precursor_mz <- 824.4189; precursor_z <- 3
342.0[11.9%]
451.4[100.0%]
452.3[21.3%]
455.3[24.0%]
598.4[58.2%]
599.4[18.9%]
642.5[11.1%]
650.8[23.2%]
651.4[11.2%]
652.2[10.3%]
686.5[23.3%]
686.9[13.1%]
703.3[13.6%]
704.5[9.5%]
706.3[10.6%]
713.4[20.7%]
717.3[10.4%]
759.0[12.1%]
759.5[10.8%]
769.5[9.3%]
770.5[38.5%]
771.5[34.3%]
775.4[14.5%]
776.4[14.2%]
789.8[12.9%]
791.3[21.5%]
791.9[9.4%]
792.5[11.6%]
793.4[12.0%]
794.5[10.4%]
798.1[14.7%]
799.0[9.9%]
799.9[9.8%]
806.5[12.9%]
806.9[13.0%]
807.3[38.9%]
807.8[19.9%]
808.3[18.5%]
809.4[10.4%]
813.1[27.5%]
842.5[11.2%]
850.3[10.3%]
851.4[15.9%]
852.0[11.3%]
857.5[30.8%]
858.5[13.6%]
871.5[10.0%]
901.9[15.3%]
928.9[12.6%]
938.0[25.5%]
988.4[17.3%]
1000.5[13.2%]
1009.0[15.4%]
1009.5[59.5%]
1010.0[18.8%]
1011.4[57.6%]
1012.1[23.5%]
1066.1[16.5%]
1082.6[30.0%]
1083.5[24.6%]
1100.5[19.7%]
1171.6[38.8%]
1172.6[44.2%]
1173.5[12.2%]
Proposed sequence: [+42.0106]-ADILSQSETLASQDLSGDFK[+304.2071]
Match confidence: confident, 99%
PTMs: acetylation on the N-terminus and a TMTpro tag on K20
Theoretical neutral mass: 2470.2400 Da
Precursor mass error: -2.1 ppm
Intensity explained: 47%
Cleavages seen: 10 of 19
Species: Homo sapiens
Measured neutral mass: 2470.235 Da
Residues the ladder does not order: A1-L4, S5-Q6, S7-E8, T9-L10, S12-L15
What each peak is: 451.4: y1 +K[+304.2071], 598.4: y2 +F, 713.4: y3 +D, 770.5: y4 +G, 857.5: y5 +S, 686.5: y10²⁺, 793.4: y12²⁺ +TL, 901.9: y14²⁺ +SE, 1009.5: y16²⁺ +SQ, 455.3: b4, 1100.5: b10, 1171.6: b11 +A, 851.4: b16²⁺, 1011.4: b19²⁺ +GDF, 1082.6: b10-H2O, 452.3: y1+i, 599.4: y2+i, 858.5: y5+i, 1083.5: b10-H2O+i

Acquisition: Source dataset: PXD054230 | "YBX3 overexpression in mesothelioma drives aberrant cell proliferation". The biological source of the sample is Homo sapiens. Sample details: material: cultured cells; mixed conditions: mesothelioma patient-derived cell lines 7T, 8T, 13T and healthy primary control cells. For digestion, trypsin was used. Spectra from Orbitrap Fusion Lumos, fragmentation method CID. Expect fragment mass errors of up to 0.5 m/z.